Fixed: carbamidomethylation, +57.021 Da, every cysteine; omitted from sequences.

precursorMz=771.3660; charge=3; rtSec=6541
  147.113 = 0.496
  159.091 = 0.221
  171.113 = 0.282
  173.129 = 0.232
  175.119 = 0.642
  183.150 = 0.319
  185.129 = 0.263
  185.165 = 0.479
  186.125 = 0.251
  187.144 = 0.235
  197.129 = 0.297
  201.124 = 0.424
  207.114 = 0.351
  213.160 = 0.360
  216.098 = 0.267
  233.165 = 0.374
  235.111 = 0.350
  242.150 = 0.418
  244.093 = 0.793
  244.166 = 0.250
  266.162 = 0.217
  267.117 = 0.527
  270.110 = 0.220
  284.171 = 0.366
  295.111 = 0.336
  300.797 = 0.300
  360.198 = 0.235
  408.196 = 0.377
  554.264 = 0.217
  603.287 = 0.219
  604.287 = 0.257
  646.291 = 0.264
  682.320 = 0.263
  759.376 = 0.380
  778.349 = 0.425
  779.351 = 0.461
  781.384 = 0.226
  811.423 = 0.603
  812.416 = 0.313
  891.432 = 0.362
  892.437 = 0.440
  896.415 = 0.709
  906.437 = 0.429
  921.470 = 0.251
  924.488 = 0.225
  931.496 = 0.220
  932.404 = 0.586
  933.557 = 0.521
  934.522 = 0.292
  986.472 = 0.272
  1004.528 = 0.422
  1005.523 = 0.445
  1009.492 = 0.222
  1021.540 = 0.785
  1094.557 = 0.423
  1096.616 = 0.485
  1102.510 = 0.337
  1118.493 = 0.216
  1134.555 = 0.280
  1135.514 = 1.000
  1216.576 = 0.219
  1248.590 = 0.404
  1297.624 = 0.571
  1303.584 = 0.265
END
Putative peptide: KYFDQVDISNGLDW[Dioxidation]SLDHK (0.85)
Theoretical neutral mass: 2311.0757 Da; Precursor mass error: +0.2 ppm; Matched intensity: 18%; Bond coverage: 10 of 18; Protein match: Regucalcin (Rgn, Q03336); Residues: 145-163
Ion assignments: y1 (147.113) | imm. W (159.091) | y2-H2O (266.162) | y2 (284.171) | b4 (554.264) | b5 (682.320) | b6 (781.384) | b7 (896.415) | y7 (932.404) | b8 (1009.492) | y9 (1102.510) | y10 (1216.576) | y11 (1303.584)

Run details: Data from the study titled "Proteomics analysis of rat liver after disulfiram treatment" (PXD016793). Sampled organism(s): Rattus norvegicus. Recorded for this sample: strain: Sprague-Dawley; material: liver; treatment: disulfiram; dose: 100 mg/kg body weight; medium: standard diet; time: 12 weeks. The peptides result from digestion with trypsin. Instrument = Q Exactive; fragmentation = HCD.